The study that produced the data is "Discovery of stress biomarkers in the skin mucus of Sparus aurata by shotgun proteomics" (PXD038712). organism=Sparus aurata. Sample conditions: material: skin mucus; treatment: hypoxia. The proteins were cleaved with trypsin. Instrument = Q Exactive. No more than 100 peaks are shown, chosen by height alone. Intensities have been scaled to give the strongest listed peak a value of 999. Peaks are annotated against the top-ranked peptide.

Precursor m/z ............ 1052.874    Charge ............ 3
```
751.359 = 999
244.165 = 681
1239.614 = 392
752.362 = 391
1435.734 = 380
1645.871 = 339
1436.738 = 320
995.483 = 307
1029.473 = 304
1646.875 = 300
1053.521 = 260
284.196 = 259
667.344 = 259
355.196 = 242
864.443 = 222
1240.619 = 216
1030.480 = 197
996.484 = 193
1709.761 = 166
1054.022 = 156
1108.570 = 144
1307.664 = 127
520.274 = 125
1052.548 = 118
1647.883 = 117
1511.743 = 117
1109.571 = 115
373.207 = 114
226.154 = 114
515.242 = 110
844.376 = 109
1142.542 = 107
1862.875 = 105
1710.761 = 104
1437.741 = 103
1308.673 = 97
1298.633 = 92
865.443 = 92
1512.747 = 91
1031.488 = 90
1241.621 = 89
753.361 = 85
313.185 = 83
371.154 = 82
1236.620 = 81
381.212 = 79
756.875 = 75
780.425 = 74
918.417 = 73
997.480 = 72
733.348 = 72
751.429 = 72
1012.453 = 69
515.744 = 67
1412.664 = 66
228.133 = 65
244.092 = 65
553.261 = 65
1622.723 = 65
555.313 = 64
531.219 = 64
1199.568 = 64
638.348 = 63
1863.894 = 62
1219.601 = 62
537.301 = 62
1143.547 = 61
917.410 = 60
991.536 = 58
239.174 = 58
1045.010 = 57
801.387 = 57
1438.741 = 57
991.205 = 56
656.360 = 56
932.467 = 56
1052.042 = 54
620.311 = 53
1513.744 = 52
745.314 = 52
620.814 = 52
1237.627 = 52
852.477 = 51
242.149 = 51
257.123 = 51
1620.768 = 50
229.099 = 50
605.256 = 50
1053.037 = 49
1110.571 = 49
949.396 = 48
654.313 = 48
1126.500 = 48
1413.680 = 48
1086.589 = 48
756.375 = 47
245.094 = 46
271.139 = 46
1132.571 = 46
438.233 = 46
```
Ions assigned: 654.313 is y6; 801.387 is y7; 1239.614 is y11; 620.311 is y11++; 1435.734 is y13; 1645.871 is y15; 531.219 is b4; 745.314 is b6; 844.376 is b7; 1142.542 is b10; 1199.568 is b11; 1298.633 is b12; 1412.664 is b13; 1511.743 is b14; 756.375 is b14++; 271.139 is GVN internal; 313.185 is VNV internal; 620.814 is y11++ 13C; 756.875 is b14++ 13C; 1143.547 is b10 13C; 1240.619 is y11 13C; 1241.621 is y11 13C2; 1436.738 is y13 13C; 1437.741 is y13 13C2; 1438.741 is y13 13C3; 1512.747 is b14 13C; 1513.744 is b14 13C2; 1646.875 is y15 13C; 1647.883 is y15 13C2
Hits:
1) YTHEVDVGQIGVNVPIPVPLPMFSFTGSR (high, 90%)
Modified residues: none
Monoisotopic mass: 3155.6114 Da
Explained intensity: 29%
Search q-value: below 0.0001
Source protein: Methylmalonate-semialdehyde/malonate-semialdehyde dehydrogenase [acylating], mitochondrial (ALDH6A1, A0A671YPH3)
Residues: 450-478
Species: Sparus aurata
Precursor neutral mass: 3155.600 Da
Stretches of unproven order: Y1-E4, V5-D6, G8-I10, P15-I16, P17-V18, P19-M22, S24-R29